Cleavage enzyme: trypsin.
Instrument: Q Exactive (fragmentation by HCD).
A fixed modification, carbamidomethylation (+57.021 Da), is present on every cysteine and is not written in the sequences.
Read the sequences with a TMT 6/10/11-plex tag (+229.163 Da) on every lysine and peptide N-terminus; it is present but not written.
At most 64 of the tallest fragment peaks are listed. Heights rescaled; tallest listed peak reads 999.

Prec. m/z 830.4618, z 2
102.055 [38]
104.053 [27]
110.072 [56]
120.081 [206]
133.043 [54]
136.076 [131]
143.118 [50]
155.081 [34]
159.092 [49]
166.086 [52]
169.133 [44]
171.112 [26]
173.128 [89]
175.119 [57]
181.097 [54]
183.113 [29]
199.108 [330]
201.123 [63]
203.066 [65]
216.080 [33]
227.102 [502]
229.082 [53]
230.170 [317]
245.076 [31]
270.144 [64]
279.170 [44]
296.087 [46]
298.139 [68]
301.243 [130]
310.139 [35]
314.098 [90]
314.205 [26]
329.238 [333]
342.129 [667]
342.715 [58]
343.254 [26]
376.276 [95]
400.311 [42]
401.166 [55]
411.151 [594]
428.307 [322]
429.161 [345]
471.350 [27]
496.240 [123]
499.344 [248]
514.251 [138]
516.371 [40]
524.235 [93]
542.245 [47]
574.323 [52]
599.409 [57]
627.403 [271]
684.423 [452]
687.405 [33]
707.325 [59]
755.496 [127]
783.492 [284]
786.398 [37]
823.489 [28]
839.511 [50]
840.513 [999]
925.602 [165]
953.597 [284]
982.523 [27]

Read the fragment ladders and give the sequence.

For the precursor at m/z 830.4618 in charge state 2+, the neutral mass is 1658.909 Da.

y ions, from the C-terminus, starting at water plus a proton (19.018):
y1 166.086: +147.068 = F
y2 279.170: +113.084 = L/I
y 707.325: +428.155 = a gap (residues unknown)
From the final y ion to the full peptide (MH+): 952.59 = a gap (residues unknown)

With a proton (1.007) as the starting point, the b ladder from the N-terminus reads:
b1 329.238: +328.231 = V with the terminal +229.16
b2 428.307: +99.069 = V
b3 499.344: +71.037 = A
b4 627.403: +128.059 = Q
b5 684.423: +57.020 = G
b6 783.492: +99.069 = V
b7 840.513: +57.021 = G
b8 953.597: +113.084 = L/I

Result: VVAQGVGL[428.155]LF, incomplete where a mass is shown. Each L may be isoleucine.

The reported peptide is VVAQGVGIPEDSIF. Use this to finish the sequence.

428.155 = PEDS (calculated 428.154)
Peptide mass: 1658.908 Da (calculated).

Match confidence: 99%
Annotated peaks:
y1: 166.09
y2: 279.17
y6: 707.33
b1: 329.24
b2: 428.31
b3: 499.34
b4: 627.40
b5: 684.42
b6: 783.49
b7: 840.51
b8: 953.60
b7-NH3: 823.49
a1: 301.24
a2: 400.31
a3: 471.35
a4: 599.41
a6: 755.50
a8: 925.60
internal VA-CO: 143.12
internal VA: 171.11
internal SI-CO: 173.13
internal SI-H2O: 183.11
internal PE-CO: 199.11
internal SI: 201.12
internal DS: 203.07
internal PE: 227.10
internal ED: 245.08
internal PED: 342.13
internal PEDS: 429.16
internal PEDSI: 542.25
imm. E: 102.06
imm. F: 120.08
tag ion: 230.17